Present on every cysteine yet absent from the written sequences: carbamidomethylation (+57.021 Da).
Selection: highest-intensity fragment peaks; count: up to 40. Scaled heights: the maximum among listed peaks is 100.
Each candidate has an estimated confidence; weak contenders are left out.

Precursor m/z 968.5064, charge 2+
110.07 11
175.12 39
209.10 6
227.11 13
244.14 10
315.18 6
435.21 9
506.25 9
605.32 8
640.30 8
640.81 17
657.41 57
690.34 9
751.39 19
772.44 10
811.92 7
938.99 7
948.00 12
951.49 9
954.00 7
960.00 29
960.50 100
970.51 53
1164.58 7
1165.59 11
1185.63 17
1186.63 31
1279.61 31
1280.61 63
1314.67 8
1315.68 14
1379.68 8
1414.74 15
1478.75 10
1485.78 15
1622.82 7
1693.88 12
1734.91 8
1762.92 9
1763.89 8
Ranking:
1. SRAHAVEGQVEDVVGNLR (prob. 90%)
Mods: none; Molecular formula: C80H134N28O28; Theoretical neutral mass: 1934.9922 Da; Backbone bonds with an ion: 7 of 17; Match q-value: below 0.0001; Taxon: Homo sapiens; Precursor neutral mass: 1934.998 Da
Ions assigned:
  110.07 imm H
  175.12 y1
  227.11 b2-NH3
  244.14 b2
  315.18 b3
  435.21 b4-NH3
  506.25 b5-NH3
  605.32 b6-NH3
  640.30 b12++
  657.41 y6
  751.39 b7
  772.44 y7
  960.00 precursor-NH3++
  1164.58 b11
  1185.63 y11
  1279.61 b12
  1314.67 y12

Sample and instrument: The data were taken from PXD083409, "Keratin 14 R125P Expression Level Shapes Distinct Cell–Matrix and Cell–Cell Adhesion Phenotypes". Species: Homo sapiens. Sample conditions: material: integrin adhesion complexes from keratinocytes; time: 72 h culture; extract: DTBP-crosslinked integrin adhesion complex isolation, in-gel trypsin digestion. The digestion used trypsin. Which instrument? Q Exactive HF.